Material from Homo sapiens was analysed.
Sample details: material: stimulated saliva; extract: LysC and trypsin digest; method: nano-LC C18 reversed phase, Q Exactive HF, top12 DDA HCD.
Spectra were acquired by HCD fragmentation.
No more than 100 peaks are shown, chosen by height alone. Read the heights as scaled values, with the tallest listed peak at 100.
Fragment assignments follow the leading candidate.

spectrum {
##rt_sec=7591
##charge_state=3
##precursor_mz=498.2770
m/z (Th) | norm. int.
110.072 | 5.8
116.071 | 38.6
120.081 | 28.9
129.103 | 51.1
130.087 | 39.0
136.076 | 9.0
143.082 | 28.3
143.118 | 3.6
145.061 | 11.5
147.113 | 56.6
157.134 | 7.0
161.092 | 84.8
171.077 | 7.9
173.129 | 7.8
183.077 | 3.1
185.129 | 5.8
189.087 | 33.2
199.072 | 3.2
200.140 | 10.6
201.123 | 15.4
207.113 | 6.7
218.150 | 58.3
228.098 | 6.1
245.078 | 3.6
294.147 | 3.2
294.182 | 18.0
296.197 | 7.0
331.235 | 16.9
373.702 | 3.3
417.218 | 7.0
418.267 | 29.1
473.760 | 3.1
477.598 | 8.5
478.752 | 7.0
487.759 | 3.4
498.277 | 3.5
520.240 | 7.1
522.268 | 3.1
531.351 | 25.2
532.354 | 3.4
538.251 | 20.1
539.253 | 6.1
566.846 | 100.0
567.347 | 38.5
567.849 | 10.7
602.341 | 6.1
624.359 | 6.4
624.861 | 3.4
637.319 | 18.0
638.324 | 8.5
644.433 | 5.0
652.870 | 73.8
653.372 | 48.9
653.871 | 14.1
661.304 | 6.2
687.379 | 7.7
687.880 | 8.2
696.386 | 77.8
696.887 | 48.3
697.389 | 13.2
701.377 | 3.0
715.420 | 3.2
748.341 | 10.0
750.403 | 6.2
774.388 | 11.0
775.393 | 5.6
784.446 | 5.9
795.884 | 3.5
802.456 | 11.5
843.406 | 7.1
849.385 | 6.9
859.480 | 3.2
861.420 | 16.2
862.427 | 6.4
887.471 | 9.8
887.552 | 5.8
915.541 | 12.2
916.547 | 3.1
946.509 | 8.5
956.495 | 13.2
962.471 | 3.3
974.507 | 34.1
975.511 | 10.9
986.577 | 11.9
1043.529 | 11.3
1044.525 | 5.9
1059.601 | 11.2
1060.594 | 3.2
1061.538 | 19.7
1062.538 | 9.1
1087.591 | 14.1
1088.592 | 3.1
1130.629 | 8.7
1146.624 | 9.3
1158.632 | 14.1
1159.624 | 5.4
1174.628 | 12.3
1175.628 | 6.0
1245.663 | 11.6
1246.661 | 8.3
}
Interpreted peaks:
120.08  imm. F
129.10  y1-H2O
130.09  y1-NH3
145.06  int SG
147.11  y1
157.13  int AL-CO
161.09  a2
171.08  b2-H2O
185.13  int AL
189.09  b2
200.14  y2-H2O
201.12  y2-NH3
218.15  y2
228.10  b3-H2O
331.24  y3
418.27  y4
498.28  precursor+++
531.35  y5
532.35  y5 M+1
566.85  y10++
567.35  y10++ M+1
567.85  y10++ M+2
624.36  y11++
624.86  y11++ M+1
644.43  y6
652.87  y12++
653.37  y12++ M+1
653.87  y12++ M+2
687.38  y13-H2O++
687.88  y13-NH3++
696.39  y13++
696.89  y13++ M+1
697.39  y13++ M+2
849.39  b8
962.47  b9
Interpretation: TSGDFRNALLSLAK
Probability: 99%
Runners-up: none
PTMs: none | Calculated monoisotopic mass: 1491.8045 Da | Explained intensity: 62% | Bonds covered: 10 of 13 | Source protein: Annexin A1 (ANXA1, P04083) | Organism: Homo sapiens | Order taken from the database: F5-A8